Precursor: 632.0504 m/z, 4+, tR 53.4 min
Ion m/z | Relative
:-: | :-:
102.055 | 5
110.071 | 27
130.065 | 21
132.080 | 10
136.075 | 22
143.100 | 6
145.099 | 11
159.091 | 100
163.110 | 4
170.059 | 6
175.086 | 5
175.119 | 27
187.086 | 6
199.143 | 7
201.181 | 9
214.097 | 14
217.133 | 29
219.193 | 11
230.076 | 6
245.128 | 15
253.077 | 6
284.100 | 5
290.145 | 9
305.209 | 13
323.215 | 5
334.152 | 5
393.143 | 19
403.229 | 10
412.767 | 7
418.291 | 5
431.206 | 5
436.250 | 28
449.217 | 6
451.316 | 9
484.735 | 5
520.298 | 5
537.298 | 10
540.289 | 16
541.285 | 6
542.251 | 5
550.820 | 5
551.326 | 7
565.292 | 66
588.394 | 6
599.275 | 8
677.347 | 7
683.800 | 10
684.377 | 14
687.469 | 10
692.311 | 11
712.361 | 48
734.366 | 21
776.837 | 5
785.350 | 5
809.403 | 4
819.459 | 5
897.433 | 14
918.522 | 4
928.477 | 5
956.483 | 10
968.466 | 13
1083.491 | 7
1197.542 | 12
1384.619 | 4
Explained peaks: 159.091 = imm. W; 565.292 = b2; 712.361 = b3; 217.133 = int(FP-CO); 436.250 = b1; 175.119 = y1; 110.071 = imm. H; 136.075 = imm. Y; 734.366 = y6; 540.289 = y4; 245.128 = int(FP); 684.377 = a3; 897.433 = y7; 968.466 = y8; 305.209 = intact tag; 1197.542 = y10; 692.311 = y11^2; 537.298 = a2; 956.483 = b5; 683.800 = y11-NH3^2; 403.229 = y3; 290.145 = y2; 599.275 = y10^2; 1083.491 = y9; 677.347 = y5; 230.076 = int(ND); 449.217 = y7^2; 776.837 = y12-NH3^2; 102.055 = imm. E; 542.251 = y9^2; 484.735 = y8^2; 785.350 = y12^2; 334.152 = int(FW); 431.206 = int(PFW); 809.403 = b4
Proposed peptide: [+304.2054]-MEFPFWWNDAYGHHLDR (confident)
Mods: an iTRAQ 8-plex tag on the N-terminus
Elemental formula: C112[13C]7H157N30[15N]O29S
Theoretical neutral mass: 2524.1689 Da
Precursor error: +1.4 ppm
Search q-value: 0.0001
Neutral mass: 2524.172 Da

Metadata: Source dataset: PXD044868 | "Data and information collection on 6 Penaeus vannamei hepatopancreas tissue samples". Source species: Penaeus vannamei. Conditions of this sample: material: hepatopancreas; treatment: white spot syndrome virus infection; time: 12 h post infection. For digestion, trypsin was used. The mass spectrometer was Q Exactive HF.